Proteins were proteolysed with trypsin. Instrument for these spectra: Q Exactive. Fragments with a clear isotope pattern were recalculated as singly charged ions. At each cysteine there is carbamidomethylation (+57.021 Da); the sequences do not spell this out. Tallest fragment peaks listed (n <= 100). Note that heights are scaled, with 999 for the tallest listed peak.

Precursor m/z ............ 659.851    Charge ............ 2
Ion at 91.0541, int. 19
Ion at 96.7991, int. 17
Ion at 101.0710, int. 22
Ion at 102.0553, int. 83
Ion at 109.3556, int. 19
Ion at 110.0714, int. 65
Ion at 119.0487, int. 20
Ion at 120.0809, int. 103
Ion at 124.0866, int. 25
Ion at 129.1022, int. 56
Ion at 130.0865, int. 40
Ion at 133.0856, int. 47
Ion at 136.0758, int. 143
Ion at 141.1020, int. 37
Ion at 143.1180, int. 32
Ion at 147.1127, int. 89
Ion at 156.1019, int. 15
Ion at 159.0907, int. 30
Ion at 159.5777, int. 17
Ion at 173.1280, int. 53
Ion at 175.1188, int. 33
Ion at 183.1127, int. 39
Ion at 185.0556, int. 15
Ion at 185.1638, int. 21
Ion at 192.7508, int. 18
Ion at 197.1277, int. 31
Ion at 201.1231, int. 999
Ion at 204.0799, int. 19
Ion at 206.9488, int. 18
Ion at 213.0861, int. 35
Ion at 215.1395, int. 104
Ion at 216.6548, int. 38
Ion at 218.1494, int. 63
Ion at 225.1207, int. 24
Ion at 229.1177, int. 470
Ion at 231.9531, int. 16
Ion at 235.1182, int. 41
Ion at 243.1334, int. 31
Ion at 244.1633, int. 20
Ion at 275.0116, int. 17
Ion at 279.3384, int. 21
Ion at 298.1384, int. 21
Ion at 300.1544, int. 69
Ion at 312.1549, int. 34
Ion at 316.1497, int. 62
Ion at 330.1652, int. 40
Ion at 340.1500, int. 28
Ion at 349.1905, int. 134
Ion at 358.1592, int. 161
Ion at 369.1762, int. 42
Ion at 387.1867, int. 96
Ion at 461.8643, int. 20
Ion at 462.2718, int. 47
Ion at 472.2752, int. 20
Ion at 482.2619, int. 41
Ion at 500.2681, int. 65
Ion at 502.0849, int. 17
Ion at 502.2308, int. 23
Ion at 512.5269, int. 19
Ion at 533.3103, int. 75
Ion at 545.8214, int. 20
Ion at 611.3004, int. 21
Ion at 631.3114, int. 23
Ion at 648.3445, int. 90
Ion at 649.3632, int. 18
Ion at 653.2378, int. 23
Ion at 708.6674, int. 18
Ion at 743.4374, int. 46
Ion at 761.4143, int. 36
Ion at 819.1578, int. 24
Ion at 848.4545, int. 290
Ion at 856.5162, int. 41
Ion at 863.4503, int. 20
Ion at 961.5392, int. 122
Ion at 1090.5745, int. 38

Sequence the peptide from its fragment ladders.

For the precursor at m/z 659.851 in charge state 2+, the neutral mass is 1317.687 Da.

The y series goes from the C-terminus, and its starting value is water plus a proton (19.018):
y1 147.1127: +128.0949 = K
y2 218.1494: +71.0367 = A
y3 349.1905: +131.0411 = M
y4 462.2718: +113.0813 = L/I
y5 533.3103: +71.0385 = A
y6 648.3445: +115.0342 = D
y7 761.4143: +113.0698 = L/I
y8 848.4545: +87.0402 = S
y9 961.5392: +113.0847 = L/I
y10 1090.5745: +129.0353 = E
Interval from the last y ion to the full peptide (MH+): 228.12 = a gap that may be D + L/I, or E + V (this step gives no order)

b ions read from the N-terminal end; the starting point is a proton (1.007):
b2 229.1177: +228.1104 = a gap that may be D + L/I, or E + V, or M + P (this step gives no order)
b3 358.1592: +129.0415 = E

From these steps alone: [gap 228.1104]ELSLDALMAK. Each L may be isoleucine.

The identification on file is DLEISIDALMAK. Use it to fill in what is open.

DL accounts for the 228.1104 gap (calc. 228.111).
Peptide mass: 1317.685 Da (calculated).

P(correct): 99%
Peak labels: [(147.1127, "y1"), (218.1494, "y2"), (349.1905, "y3"), (462.2718, "y4"), (533.3103, "y5"), (648.3445, "y6"), (761.4143, "y7"), (848.4545, "y8"), (961.5392, "y9"), (1090.5745, "y10"), (229.1177, "b2"), (358.1592, "b3"), (129.1022, "y1-H2O"), (130.0865, "y1-NH3"), (631.3114, "y6-NH3"), (340.1500, "b3-H2O"), (201.1231, "a2"), (330.1652, "a3"), (215.1395, "internal LE-CO"), (225.1207, "internal LE-H2O"), (243.1334, "internal LE"), (298.1384, "internal SID-H2O"), (300.1544, "internal IDA"), (316.1497, "internal SID"), (387.1867, "internal SIDA"), (102.0553, "immonium E")]